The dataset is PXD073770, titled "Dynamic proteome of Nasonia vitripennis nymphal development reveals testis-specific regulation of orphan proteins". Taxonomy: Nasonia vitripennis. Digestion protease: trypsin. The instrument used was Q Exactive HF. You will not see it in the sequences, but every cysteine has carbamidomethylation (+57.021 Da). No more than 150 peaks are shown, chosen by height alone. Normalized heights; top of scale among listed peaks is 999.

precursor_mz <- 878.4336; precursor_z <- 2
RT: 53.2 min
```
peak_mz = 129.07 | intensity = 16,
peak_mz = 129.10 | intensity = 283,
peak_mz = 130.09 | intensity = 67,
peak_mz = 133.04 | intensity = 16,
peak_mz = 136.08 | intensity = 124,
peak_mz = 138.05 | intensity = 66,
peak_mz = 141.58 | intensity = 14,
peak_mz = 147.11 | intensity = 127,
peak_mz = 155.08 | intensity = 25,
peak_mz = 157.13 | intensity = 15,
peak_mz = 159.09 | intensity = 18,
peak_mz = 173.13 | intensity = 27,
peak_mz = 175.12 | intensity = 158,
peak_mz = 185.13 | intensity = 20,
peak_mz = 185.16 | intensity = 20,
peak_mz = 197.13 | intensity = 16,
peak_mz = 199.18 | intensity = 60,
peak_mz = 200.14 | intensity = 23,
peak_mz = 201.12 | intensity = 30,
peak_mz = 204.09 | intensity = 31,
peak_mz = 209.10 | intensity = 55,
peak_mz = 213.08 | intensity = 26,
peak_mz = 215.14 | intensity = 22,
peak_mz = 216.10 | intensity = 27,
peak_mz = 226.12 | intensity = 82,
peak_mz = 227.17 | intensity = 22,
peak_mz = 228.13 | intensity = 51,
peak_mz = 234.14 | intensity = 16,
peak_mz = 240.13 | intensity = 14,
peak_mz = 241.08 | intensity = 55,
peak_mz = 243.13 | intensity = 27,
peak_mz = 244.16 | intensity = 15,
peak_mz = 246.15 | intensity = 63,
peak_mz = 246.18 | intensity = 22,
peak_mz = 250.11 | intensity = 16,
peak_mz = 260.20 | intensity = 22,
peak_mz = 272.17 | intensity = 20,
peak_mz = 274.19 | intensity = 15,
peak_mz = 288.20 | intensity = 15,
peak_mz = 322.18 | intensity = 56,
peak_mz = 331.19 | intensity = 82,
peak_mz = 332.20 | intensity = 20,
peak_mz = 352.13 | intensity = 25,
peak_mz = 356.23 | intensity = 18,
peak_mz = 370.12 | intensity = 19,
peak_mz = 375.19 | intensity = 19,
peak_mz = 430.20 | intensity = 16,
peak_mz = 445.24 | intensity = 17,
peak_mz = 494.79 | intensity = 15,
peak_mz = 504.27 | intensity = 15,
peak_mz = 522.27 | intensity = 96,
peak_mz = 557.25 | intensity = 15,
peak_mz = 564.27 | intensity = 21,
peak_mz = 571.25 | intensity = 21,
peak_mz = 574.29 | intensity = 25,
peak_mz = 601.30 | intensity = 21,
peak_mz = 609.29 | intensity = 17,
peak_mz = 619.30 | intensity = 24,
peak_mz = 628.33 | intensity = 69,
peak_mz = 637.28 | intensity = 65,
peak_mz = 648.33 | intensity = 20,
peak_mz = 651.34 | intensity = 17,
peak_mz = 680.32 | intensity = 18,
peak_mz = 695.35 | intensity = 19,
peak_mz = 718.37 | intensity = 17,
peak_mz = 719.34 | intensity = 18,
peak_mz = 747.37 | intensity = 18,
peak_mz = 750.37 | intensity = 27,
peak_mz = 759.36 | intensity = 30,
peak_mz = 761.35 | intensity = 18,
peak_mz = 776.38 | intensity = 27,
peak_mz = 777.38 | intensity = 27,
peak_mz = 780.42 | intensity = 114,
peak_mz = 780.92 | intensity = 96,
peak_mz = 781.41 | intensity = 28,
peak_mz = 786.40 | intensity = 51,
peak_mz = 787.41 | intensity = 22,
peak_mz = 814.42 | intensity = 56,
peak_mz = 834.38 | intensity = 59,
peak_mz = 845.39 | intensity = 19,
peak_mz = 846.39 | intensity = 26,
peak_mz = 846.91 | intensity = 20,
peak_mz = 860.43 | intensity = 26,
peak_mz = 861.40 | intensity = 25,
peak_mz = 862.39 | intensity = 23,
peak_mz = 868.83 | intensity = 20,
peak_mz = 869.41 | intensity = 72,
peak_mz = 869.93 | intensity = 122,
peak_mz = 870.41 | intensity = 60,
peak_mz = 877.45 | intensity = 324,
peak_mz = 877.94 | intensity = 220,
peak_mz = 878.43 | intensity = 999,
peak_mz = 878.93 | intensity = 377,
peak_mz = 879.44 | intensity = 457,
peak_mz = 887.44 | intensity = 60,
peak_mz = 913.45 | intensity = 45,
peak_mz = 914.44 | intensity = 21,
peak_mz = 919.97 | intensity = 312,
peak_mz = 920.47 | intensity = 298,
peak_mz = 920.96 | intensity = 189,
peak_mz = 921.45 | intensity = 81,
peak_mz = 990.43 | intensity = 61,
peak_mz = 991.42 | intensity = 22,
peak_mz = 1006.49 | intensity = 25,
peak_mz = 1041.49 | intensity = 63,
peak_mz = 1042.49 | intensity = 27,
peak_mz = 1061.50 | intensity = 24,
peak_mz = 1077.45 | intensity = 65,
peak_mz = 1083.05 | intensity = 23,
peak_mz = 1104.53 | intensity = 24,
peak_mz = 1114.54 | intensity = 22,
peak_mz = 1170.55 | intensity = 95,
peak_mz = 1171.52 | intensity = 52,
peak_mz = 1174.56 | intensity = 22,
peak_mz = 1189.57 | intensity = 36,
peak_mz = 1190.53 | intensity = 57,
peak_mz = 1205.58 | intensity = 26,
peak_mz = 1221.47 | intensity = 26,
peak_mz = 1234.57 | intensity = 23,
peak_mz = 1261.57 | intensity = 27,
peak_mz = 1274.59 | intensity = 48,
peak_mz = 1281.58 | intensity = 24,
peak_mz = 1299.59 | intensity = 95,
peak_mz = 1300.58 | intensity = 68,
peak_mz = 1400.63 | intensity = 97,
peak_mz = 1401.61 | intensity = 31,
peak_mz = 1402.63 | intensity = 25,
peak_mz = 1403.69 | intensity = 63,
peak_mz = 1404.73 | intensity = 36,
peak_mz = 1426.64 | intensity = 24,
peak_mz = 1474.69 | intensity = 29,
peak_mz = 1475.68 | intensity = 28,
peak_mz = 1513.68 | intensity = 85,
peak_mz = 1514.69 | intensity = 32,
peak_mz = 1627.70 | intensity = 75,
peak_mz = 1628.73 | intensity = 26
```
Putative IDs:
- KNLTEEQYLDFEAR 99%
Error: +2.9 ppm
Annotated peaks: 878.43: parent 2+, 879.44: parent 2+ M+2, 878.93: parent 2+ M+1, 175.12: y1, 136.08: immonium Y, 869.93: parent-NH3 2+, 1400.63: y11, 522.27: y4, 1170.55: y9, 1299.59: y10, 226.12: b2-NH3, 637.28: y5, 1041.49: y8, 246.15: y2, 913.45: y7, 750.37: y6, 1042.49: y8 M+1, 1006.49: b8, 1281.58: y10-H2O, 375.19: y3, 356.23: b3, 609.29: b10-NH3 2+